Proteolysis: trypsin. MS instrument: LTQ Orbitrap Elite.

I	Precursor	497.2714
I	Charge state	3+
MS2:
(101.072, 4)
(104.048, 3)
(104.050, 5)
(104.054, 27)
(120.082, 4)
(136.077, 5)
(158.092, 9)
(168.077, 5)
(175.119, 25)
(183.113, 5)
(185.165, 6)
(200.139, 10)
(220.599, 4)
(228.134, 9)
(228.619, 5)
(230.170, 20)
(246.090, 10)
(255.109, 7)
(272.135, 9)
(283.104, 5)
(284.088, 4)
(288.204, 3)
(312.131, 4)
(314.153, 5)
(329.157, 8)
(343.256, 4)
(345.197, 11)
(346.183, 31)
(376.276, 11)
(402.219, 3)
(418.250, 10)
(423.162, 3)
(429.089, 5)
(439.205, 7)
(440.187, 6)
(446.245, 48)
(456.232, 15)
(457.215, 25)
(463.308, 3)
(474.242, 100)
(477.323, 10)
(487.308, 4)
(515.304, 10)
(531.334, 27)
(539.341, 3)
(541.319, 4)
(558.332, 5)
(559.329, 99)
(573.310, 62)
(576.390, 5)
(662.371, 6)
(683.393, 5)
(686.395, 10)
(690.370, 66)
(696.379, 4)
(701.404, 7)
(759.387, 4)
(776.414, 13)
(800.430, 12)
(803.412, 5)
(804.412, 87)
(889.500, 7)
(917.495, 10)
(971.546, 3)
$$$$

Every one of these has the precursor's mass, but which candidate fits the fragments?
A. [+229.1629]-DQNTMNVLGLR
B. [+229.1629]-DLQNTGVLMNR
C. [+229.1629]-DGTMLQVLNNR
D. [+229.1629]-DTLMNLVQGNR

The peptide is [+229.1629]-DTLMNLVQGNR (D). Matched b and y ions per candidate: 4 for A, 3 for B, 4 for C and 12 for D.

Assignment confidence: near certain, 99%
Assigned peaks:
175.119 y1
346.183 y3
474.242 y4
573.310 y5
686.395 y6
800.430 y7
345.197 b1
446.245 b2
559.329 b3
690.370 b4
804.412 b5
917.495 b6
158.092 y1-NH3
272.135 y2-NH3
329.157 y3-NH3
456.232 y4-H2O
457.215 y4-NH3
541.319 b3-H2O
418.250 a2
531.334 a3
662.371 a4
776.414 a5
889.500 a6
200.139 int. NL-CO
228.134 int. NL
246.090 int. MN
101.072 immonium Q
104.054 immonium M
230.170 tag ion